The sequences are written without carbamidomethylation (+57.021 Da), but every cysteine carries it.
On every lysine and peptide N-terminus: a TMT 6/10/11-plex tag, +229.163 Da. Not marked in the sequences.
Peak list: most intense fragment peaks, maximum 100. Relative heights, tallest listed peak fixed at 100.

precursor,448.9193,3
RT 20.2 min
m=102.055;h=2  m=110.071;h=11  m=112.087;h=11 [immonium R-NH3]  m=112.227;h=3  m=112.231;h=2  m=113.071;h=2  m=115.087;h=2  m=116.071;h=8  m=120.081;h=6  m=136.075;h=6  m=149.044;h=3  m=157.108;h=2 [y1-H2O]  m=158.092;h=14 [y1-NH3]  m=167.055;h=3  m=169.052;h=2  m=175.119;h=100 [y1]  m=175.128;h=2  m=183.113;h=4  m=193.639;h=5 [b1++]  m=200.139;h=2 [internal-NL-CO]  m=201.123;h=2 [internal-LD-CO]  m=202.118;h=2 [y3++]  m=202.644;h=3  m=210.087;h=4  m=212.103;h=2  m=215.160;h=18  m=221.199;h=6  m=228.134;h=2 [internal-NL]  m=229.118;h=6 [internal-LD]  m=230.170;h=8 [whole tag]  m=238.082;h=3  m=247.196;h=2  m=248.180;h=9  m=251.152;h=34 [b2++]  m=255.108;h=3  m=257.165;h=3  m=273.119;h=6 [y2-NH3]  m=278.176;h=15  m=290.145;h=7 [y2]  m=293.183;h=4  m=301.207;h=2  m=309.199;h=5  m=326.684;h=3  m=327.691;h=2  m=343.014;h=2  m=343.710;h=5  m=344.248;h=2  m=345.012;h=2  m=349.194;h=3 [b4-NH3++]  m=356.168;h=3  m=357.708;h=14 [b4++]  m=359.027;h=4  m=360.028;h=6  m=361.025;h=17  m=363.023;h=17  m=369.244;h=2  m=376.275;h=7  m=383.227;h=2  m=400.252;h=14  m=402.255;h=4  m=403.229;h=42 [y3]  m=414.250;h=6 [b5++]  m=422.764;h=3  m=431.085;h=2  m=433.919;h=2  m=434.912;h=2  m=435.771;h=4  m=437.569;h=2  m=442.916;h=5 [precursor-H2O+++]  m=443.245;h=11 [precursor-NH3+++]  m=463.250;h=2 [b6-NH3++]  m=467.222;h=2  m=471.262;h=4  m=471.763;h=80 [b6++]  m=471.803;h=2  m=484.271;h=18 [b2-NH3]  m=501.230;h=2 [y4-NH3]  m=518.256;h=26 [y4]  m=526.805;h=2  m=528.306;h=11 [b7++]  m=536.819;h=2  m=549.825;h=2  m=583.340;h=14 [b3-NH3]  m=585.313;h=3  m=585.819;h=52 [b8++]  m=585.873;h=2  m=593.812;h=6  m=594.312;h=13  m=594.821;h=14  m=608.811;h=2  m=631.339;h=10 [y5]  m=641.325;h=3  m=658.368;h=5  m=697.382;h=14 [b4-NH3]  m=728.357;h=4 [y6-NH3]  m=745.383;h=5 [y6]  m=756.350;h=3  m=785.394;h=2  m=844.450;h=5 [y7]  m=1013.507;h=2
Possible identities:
1. RDVNLDLDR, 99%
Elemental formula: C53[13C]4H98N17[15N]O19
Calculated monoisotopic mass: 1343.7360 Da
Explained intensity: 63%
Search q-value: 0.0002
Protein: Uncharacterized protein (DQK91_17060, A0A6P1ZDQ9)

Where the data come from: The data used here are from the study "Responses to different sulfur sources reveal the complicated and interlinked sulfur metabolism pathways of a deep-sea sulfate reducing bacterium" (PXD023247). The biological source of the sample is Oceanidesulfovibrio marinus. Experimental condition: run type: fraction series; strain: CS1; material: cells. The digest was prepared with trypsin. The instrument in this experiment was Q Exactive Plus; ions were fragmented by HCD.